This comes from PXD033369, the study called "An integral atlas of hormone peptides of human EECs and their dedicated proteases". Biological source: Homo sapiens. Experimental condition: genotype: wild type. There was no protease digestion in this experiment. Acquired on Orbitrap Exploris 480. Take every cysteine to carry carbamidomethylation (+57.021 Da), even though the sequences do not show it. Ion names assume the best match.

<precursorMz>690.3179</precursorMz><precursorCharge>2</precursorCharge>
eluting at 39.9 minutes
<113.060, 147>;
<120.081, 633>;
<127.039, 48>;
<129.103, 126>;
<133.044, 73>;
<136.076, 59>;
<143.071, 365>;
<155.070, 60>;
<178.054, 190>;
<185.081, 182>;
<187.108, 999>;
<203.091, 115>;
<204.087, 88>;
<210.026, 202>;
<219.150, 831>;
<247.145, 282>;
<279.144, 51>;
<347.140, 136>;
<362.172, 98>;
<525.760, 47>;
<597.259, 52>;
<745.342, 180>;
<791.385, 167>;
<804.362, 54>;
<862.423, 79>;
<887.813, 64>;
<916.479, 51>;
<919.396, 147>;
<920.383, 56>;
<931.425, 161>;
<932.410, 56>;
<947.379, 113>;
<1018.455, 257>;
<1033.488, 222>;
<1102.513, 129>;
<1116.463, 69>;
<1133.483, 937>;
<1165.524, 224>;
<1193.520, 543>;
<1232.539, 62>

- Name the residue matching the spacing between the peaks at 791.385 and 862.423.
  Gap 71.038: alanine (A), residue mass 71.037.

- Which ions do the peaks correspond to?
  y(2) +PA = 187.108, y(3) +C = 347.140, y(7) = 745.342, y(8) +W = 931.425, y(9) +S = 1018.455, y(10) +D = 1133.483, b(2) +FV = 247.145, b(3) +D = 362.172, b(6) +SWR = 791.385, b(7) +A = 862.423, b(9) +GN = 1033.488, b(10) +C = 1193.520, b(10)++ = 597.259, y(10)-NH3 = 1116.463, a(2) = 219.150, a(10) = 1165.524, Imm-F = 120.081, Imm-C(cam) = 133.044

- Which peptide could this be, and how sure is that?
  FVDSWRAGNCPA
ID confidence: very strong
Alternatives: none in contention

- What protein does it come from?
  Mucin-6 (MUC6, Q6W4X9), residues 558 to 569.

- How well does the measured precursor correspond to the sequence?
  The mass error is +9.0 ppm, as the calculated m/z is 690.3117.

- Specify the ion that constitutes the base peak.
  The signal at m/z 187.108 corresponds to y(2), namely the last 2 residues (PA), charge 1+.